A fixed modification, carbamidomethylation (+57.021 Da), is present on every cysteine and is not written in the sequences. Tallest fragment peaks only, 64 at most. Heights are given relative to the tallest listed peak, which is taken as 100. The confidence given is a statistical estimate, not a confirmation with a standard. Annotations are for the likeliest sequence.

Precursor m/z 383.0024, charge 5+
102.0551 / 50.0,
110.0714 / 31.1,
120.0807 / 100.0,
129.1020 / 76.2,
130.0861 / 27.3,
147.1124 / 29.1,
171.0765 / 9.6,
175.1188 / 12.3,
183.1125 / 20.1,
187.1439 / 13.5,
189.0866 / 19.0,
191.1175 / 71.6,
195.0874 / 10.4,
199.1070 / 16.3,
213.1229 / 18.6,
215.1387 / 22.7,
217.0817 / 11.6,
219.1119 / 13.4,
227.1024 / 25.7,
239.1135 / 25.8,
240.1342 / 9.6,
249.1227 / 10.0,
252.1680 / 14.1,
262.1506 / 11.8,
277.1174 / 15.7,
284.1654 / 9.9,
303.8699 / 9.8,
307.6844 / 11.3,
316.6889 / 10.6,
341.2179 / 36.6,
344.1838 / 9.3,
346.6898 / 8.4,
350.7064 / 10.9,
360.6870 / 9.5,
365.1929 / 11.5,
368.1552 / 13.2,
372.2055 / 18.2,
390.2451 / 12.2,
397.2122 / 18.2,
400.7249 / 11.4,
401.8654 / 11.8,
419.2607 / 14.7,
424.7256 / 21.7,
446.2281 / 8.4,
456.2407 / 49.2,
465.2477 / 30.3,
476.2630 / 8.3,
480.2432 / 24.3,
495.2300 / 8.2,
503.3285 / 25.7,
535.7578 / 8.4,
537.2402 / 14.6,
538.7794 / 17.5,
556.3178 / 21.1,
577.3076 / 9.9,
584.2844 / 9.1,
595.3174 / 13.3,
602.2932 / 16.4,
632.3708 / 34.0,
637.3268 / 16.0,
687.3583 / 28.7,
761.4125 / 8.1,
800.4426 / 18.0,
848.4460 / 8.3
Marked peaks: 147.1124 y(1) | 390.2451 y(3) | 503.3285 y(4) | 252.1680 y(4) 2+ | 632.3708 y(5) | 316.6889 y(5) 2+ | 761.4125 y(6) | 848.4460 y(7) | 424.7256 y(7) 2+ | 602.2932 y(10) 2+ | 401.8654 y(10) 3+ | 215.1387 b(2) | 129.1020 y(1)-H2O | 130.0861 y(1)-NH3 | 307.6844 y(5)-H2O 2+ | 372.2055 y(6)-H2O 2+ | 480.2432 y(8)-H2O 2+ | 187.1439 a(2) | 368.1552 internal THE | 102.0551 imm. E | 110.0714 imm. H
Proposed peptide: ITHEKVPEESEELRSK
Estimated confidence: very high
PTMs: none | Formula: C81H135N23O30 | Bonds covered: 8 of 15 | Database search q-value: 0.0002 | Neutral mass: 1909.976 Da

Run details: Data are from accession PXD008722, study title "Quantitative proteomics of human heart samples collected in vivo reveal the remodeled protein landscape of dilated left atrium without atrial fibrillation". The analysed material came from Homo sapiens. Enzyme used for proteolysis: trypsin. The peptide ions were fragmented by HCD; the mass spectrometer was Q Exactive.